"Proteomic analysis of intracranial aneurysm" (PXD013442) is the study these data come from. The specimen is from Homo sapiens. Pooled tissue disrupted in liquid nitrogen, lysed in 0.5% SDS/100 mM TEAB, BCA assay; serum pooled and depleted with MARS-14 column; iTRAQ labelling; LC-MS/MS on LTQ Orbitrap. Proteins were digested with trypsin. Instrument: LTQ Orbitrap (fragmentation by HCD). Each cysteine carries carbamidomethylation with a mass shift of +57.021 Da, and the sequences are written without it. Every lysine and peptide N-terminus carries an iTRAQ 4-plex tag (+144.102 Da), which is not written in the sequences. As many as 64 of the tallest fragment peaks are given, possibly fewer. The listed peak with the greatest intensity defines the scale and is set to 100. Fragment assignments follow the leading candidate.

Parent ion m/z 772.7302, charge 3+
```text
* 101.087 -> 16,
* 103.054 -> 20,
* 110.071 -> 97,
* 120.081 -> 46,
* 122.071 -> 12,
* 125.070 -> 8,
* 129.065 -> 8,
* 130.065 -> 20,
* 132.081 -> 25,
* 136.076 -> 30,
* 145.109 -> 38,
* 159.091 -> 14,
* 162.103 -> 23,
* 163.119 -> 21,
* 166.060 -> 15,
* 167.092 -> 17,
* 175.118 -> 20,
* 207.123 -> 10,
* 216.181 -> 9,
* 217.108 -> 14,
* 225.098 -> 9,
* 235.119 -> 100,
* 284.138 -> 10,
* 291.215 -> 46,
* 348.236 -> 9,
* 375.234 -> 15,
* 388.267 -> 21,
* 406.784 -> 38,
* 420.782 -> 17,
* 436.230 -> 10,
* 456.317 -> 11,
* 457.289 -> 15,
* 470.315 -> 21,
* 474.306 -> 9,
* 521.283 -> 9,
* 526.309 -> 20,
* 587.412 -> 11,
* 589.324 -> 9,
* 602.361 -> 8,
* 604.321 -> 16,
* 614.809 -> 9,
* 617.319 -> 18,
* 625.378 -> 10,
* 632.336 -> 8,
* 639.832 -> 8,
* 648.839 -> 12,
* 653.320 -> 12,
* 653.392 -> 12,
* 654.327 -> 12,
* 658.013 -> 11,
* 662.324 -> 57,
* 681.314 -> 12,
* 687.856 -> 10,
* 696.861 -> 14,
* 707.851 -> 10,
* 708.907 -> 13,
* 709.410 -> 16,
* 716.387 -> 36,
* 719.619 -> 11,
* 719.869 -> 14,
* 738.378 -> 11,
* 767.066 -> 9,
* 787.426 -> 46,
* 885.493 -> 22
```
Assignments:
* 175.118 = y1 +R
* 375.234 = y3 +SL
* 474.306 = y4 +V
* 602.361 = y5 +Q
* 885.493 = y7 +PW
* 696.861 = y11++
* 457.289 = b4
* 617.319 = b5 +C
* 716.387 = b6 +V
* 787.426 = b7 +A
* 687.856 = y11-H2O++
* 216.181 = a1
* 589.324 = a5
* 767.066 = parent-NH3+++
* 110.071 = H immonium
* 159.091 = W immonium
* 145.109 = cleaved tag
First choice: VVGGCVAHPHSWPWQVSLR (99%)
Mods: only the fixed ones
Theoretical neutral mass: 2315.1868 Da
Precursor mass error: -7.8 ppm
Matched intensity: 31%
Protein: Plasminogen (PLG, P00747)
Precursor neutral mass: 2315.169 Da